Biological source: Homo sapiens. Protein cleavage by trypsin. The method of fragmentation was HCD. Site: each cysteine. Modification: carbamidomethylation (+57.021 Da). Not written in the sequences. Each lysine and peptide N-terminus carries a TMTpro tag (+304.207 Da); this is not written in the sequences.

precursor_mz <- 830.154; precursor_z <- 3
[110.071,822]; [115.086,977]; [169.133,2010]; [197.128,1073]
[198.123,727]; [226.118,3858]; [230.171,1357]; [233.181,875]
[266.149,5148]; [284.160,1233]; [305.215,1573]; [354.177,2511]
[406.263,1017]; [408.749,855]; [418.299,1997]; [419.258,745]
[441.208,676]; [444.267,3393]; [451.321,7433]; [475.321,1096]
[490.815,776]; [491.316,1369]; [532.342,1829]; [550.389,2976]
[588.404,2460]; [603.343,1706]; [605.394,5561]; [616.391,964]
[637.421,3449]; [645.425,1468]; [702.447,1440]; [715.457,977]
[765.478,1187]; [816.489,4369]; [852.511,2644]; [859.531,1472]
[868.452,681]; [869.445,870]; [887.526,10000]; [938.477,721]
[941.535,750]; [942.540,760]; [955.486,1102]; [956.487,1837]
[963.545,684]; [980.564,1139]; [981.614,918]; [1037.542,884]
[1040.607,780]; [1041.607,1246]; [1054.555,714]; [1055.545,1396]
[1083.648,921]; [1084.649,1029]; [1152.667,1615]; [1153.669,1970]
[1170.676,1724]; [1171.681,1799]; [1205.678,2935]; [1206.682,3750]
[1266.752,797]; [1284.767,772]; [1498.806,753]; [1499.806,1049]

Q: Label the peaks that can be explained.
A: 451.321 = y1 +K; 550.389 = y2 +V; 637.421 = y3 +S; 765.478 = y4 +Q; 852.511 = y5 +S; 980.564 = y6 +Q; 1205.678 = y8 +PQ; 603.343 = y8 2+; 418.299 = b1 +L; 475.321 = b2 +G; 588.404 = b3 +L; 645.425 = b4 +G; 702.447 = b5 +G; 816.489 = b6 +N; 887.526 = b7 +A; 1083.648 = b9 +PV; 1170.676 = b10 +S; 963.545 = y6-NH3; 1152.667 = b10-H2O; 859.531 = a7; 169.133 = internal PV-CO; 197.128 = internal PV; 198.123 = internal PQ-CO; 226.118 = internal PQ; 266.149 = internal PVS-H2O; 284.160 = internal PVS; 354.177 = internal PQQ; 441.208 = internal PQQS; 305.215 = cleaved tag; 1084.649 = b9 13C; 1153.669 = b10-H2O 13C; 1171.681 = b10 13C; 1206.682 = y8 13C

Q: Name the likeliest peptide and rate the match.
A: LGLGGNAPVSIPQQSQSVK
Estimated confidence: almost certain, 99%

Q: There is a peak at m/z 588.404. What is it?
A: The ion b3 gives the peak at m/z 588.404; it corresponds to the first 3 residues (LGL), charge 1+.

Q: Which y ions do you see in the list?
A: y1, y2, y3, y4, y5, y6 and y8.